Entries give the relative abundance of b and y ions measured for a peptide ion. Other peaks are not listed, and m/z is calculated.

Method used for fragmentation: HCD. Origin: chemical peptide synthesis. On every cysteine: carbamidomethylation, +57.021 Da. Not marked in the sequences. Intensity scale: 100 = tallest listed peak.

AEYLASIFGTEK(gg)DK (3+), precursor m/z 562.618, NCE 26
147.113|5.00%(y1+) 201.087|73.00%(b2+) 262.140|6.00%(y2+)
364.150|28.00%(b3+) 367.688|9.00%(y5++) 396.198|8.00%(y6++)
469.733|34.01%(y7++) 477.234|10.00%(b4+) 504.278|12.00%(y3+)
526.275|8.00%(y8++) 569.791|9.00%(y9++) 605.309|39.99%(y10++)
633.320|18.99%(y4+) 635.304|12.00%(b6+) 661.851|22.00%(y11++)
734.368|39.99%(y5+) 743.383|77.98%(y12++) 748.388|6.00%(b7+)
791.389|100.00%(y6+) 807.904|8.00%(y13++) 938.458|87.99%(y7+)
1051.542|10.00%(y8+) 1138.574|17.00%(y9+) 1209.611|18.01%(y10+)

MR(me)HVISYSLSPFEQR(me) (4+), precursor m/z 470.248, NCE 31
189.135|30.00%(y1+) 269.650|6.00%(b4++) 317.193|40.99%(y2+)
326.192|7.00%(b5++) 345.682|93.99%(y5++) 369.708|30.00%(b6++)
389.198|6.00%(y6++) 439.223|18.99%(b3+) 446.236|66.02%(y3+)
451.239|20.00%(b7++) 494.755|56.01%(b8++) 538.292|29.00%(b4+)
551.297|4.00%(b9++) 593.304|100.00%(y4+) 594.813|4.00%(b10++)
651.376|37.99%(b5+) 690.357|96.00%(y5+) 738.408|14.00%(b6+)
777.389|14.00%(y6+) 901.471|17.00%(b7+) 988.503|22.00%(b8+)

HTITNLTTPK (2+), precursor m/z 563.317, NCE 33
147.113|40.99%(y1+) 239.114|42.99%(b2+) 244.166|100.00%(y2+)
345.213|17.00%(y3+) 352.198|5.00%(b3+) 391.214|4.00%(b7++)
446.261|10.00%(y4+) 567.289|18.01%(b5+) 673.388|9.00%(y6+)
680.373|10.00%(b6+) 774.436|18.01%(y7+) 781.420|5.00%(b7+)
882.468|6.00%(b8+) 887.520|38.99%(y8+) 988.567|34.01%(y9+)

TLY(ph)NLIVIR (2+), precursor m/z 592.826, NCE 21
175.119|16.00%(y1+) 215.139|43.99%(b2+) 288.203|37.01%(y2+)
387.271|54.98%(y3+) 458.169|13.00%(b3+) 500.355|39.99%(y4+)
542.302|16.00%(y8++) 572.212|8.00%(b4+) 613.440|8.00%(y5+)
685.296|24.00%(b5+) 727.482|18.01%(y6+) 798.380|21.00%(b6+)
897.448|13.00%(b7+) 970.512|100.00%(y7+) 1010.532|5.00%(b8+)

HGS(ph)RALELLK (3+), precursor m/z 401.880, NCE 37
147.113|100.00%(y1+) 195.088|34.01%(b2+) 259.597|21.00%(b4++)
260.197|23.00%(y2+) 295.116|42.99%(b5++) 351.658|38.99%(b6++)
362.086|1.00%(b3+) 373.281|5.00%(y3+) 416.179|77.00%(b7++)
472.721|3.00%(b8++) 502.324|4.00%(y4+) 518.187|1.00%(b4+)
589.224|4.00%(b5+) 702.308|5.00%(b6+) 831.351|9.00%(b7+)

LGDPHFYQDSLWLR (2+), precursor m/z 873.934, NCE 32
171.113|2.00%(b2+) 175.119|18.99%(y1+) 286.140|15.00%(b3+)
288.203|9.00%(y2+) 383.193|9.00%(b4+) 474.282|8.00%(y3+)
520.251|17.00%(b5+) 587.366|2.00%(y4+) 667.320|12.00%(b6+)
674.398|40.99%(y5+) 682.841|45.00%(y10++) 731.367|81.98%(y11++)
789.425|18.99%(y6+) 817.392|3.00%(y13++) 830.383|6.00%(b7+)
917.484|30.00%(y7+) 958.442|3.00%(b8+) 1073.469|3.00%(b9+)
1080.547|89.99%(y8+) 1227.616|100.00%(y9+) 1364.675|12.00%(y10+)
1459.664|3.00%(b12+) 1461.727|5.00%(y11+)

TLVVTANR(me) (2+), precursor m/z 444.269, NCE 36
189.135|52.98%(y1+) 215.139|100.00%(b2+) 303.178|2.00%(y2+)
314.207|8.00%(b3+) 374.215|13.00%(y3+) 475.262|66.99%(y4+)
574.331|93.02%(y5+) 673.399|95.02%(y6+)

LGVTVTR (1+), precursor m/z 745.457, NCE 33
171.113|11.00%(b2+) 175.119|100.00%(y1+) 270.181|13.00%(b3+)
276.167|23.00%(y2+) 371.229|58.01%(b4+) 470.297|23.00%(b5+)
571.345|11.00%(b6+)

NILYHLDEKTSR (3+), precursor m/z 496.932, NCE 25
175.119|1.00%(y1+) 228.134|12.00%(b2+) 310.672|7.00%(y5++)
341.218|3.00%(b3+) 363.199|3.00%(y3+) 424.727|2.00%(y7++)
493.257|22.00%(y8++) 574.788|29.00%(y9++) 620.336|2.00%(y5+)
631.330|100.00%(y10++) 687.872|3.00%(y11++) 735.363|4.00%(y6+)
848.447|5.00%(y7+) 869.452|3.00%(b7+) 985.506|1.00%(y8+)

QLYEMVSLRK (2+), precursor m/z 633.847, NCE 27
147.113|10.00%(y1+) 242.150|35.01%(b2+) 303.214|7.00%(y2+)
405.213|15.00%(b3+) 416.298|4.00%(y3+) 431.744|6.00%(y7++)
503.330|45.00%(y4+) 513.276|18.99%(y8++) 534.256|6.00%(b4+)
560.795|26.00%(b9++) 569.818|8.00%(y9++) 602.398|37.01%(y5+)
665.296|3.00%(b5+) 733.439|47.00%(y6+) 764.365|2.00%(b6+)
862.482|45.00%(y7+) 1025.545|100.00%(y8+) 1138.629|8.00%(y9+)

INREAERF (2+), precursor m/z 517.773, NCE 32
166.086|40.99%(y1+) 257.143|3.00%(b4++) 292.661|5.00%(b5++)
322.187|58.98%(y2+) 384.235|10.00%(b3+) 435.233|89.99%(b7++)
451.230|4.00%(y3+) 513.278|74.02%(b4+) 522.267|50.98%(y4+)
584.315|56.98%(b5+) 651.310|8.00%(y5+) 713.358|100.00%(b6+)
807.411|27.00%(y6+)

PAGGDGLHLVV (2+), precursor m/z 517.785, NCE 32
118.086|6.00%(y1+) 169.097|15.00%(b2+) 217.155|5.00%(y2+)
226.119|3.00%(b3+) 283.140|2.00%(b4+) 353.169|100.00%(b8++)
398.167|6.00%(b5+) 409.711|37.01%(b9++) 455.188|2.00%(b6+)
459.246|8.00%(b10++) 467.298|7.00%(y4+) 568.273|15.00%(b7+)
637.403|2.00%(y6+) 705.331|18.01%(b8+) 818.416|4.00%(b9+)
866.473|12.00%(y9+) 937.510|13.00%(y10+)

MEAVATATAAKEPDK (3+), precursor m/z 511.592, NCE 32
147.113|31.01%(y1+) 261.090|100.00%(b2+) 262.140|6.00%(y2+)
332.127|45.00%(b3+) 359.193|49.00%(y3+) 379.706|5.00%(y7++)
430.230|18.01%(y8++) 431.196|5.00%(b4+) 465.748|18.99%(y9++)
488.235|15.00%(y4+) 516.272|37.01%(y10++) 551.791|85.99%(y11++)
601.325|34.01%(y12++) 616.330|17.00%(y5+) 636.319|5.00%(b13++)
636.843|79.00%(y13++) 687.367|36.01%(y6+) 701.365|35.01%(y14++)
758.404|49.00%(y7+) 859.452|68.99%(y8+) 917.440|4.00%(b10+)
930.489|40.99%(y9+) 1031.537|37.99%(y10+) 1102.574|39.99%(y11+)

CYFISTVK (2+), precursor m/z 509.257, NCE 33
147.113|23.00%(y1+) 246.181|13.00%(y2+) 324.101|28.00%(b2+)
347.229|12.00%(y3+) 347.710|2.00%(y6++) 434.261|42.99%(y4+)
471.170|20.00%(b3+) 547.345|38.99%(y5+) 584.254|2.00%(b4+)
694.413|100.00%(y6+) 857.477|17.00%(y7+)